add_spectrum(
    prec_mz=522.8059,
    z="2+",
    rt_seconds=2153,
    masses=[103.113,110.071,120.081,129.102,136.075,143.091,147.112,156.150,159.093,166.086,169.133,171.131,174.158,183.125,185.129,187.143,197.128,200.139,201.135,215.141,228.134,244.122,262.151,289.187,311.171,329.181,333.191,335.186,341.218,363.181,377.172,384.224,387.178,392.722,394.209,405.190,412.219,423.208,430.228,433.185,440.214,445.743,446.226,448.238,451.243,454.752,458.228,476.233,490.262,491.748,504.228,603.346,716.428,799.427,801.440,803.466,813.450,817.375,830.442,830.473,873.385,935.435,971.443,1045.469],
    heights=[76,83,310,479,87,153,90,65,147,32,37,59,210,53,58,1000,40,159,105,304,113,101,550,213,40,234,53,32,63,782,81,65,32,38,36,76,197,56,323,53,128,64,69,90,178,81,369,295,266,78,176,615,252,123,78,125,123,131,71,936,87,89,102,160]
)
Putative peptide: TLNIIIDSR
Match probability: 0.99
Chemical formula: C45H81N13O15
Bonds covered: 5 of 8
Measured neutral mass: 1043.597 Da
Order not shown by the fragments: T1-L2, I6-D7, S8-R9
Matched peaks:
mz,ion
262.151,y2 +SR
490.262,y4 +ID
603.346,y5 +I
716.428,y6 +I
830.473,y7 +N
215.141,b2 +TL
329.181,b3 +N
813.450,y7-NH3
197.128,b2-H2O
311.171,b3-H2O
187.143,a2
341.218,int. LNI

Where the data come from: Proteins were digested with trypsin.